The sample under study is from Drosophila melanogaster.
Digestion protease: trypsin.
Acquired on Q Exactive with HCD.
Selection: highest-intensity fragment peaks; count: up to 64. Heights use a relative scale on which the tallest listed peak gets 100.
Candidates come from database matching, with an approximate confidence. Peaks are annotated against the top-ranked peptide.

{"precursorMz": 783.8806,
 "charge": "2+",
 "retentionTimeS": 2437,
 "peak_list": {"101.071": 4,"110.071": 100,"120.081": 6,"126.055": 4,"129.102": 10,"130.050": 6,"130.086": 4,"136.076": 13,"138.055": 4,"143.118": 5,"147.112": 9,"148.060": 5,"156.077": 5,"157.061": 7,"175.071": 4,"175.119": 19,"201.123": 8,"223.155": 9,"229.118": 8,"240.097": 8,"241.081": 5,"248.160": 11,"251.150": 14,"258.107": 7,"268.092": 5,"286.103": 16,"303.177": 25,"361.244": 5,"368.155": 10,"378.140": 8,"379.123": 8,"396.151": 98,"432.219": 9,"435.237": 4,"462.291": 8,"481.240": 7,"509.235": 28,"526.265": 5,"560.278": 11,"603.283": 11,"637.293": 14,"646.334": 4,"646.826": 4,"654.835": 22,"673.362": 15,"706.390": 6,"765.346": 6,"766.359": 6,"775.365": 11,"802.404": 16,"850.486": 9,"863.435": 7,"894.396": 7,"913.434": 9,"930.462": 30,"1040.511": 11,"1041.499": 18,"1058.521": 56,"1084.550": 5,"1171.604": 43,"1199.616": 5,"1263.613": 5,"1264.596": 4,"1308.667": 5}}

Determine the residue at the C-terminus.
Arginine, written R.

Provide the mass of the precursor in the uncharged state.
1565.747 Da, the result of (m/z minus 1.00728) times 2.

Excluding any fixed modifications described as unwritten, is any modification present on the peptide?
Yes. Reportable: deamidation on Q2.

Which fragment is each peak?
y1	175.12
y2	303.18
y3	432.22
y4	560.28
y5	673.36
y6	802.40
y7	930.46
y8	1058.52
y9	1171.60
y10	1308.67
y10^2	654.84
b3	396.15
b4	509.24
b5	637.29
b6	765.35
b7	894.40
y7-NH3	913.43
y8-H2O	1040.51
y8-NH3	1041.50
b2-H2O	241.08
b3-H2O	378.14
b3-NH3	379.12
a3	368.16
a4	481.24
precursor-NH3^2	775.37
internal-HL-CO	223.16
internal-QE-H2O	240.10
internal-HL	251.15
internal-QE	258.11
immonium Q	101.07
immonium H	110.07

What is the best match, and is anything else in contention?
#1 EQ[+0.9840]HLQQELQEQR	very likely